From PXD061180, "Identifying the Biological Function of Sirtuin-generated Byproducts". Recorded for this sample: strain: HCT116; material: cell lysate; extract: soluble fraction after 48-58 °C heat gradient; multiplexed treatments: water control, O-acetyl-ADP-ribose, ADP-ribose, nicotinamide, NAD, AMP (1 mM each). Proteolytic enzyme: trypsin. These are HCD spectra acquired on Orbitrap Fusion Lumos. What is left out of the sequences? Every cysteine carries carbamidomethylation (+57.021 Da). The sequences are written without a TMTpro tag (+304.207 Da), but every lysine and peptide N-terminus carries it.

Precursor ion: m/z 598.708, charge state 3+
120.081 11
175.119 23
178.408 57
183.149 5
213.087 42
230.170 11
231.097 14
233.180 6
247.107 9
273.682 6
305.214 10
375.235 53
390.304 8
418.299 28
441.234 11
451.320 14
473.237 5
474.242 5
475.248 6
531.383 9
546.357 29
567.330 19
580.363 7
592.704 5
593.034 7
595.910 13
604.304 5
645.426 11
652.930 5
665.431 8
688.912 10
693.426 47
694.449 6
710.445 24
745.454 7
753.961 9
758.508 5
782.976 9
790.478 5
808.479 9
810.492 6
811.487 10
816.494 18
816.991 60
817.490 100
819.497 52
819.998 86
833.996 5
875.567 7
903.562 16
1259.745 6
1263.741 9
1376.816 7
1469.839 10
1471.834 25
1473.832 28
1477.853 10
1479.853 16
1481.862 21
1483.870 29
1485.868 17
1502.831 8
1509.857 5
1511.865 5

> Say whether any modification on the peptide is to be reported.
Nope.

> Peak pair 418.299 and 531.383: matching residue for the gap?
Delta = 113.084; match: leucine or isoleucine (L/I) (residue mass 113.084).

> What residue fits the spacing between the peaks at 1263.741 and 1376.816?
Observed difference: 113.075. Matching residue: leucine or isoleucine (L/I). Residue mass: 113.084.

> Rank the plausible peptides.
LLNLKNDSLR (99%)

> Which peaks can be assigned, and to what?
y1	175.119
cleaved tag	305.214
y3	375.235
a1	390.304
b1	418.299
y4-NH3	473.237
b2	531.383
precursor-H2O^3	592.704
precursor-NH3^3	593.034
b5^2	595.910
y5	604.304
b3	645.426
b6^2	652.930
y9^2	688.912
b7^2	710.445
b8-NH3^2	745.454
b8^2	753.961
b4	758.508
y8	1263.741
y9	1376.816

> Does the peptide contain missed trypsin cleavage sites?
Missed cleavage count: 1; located after K5.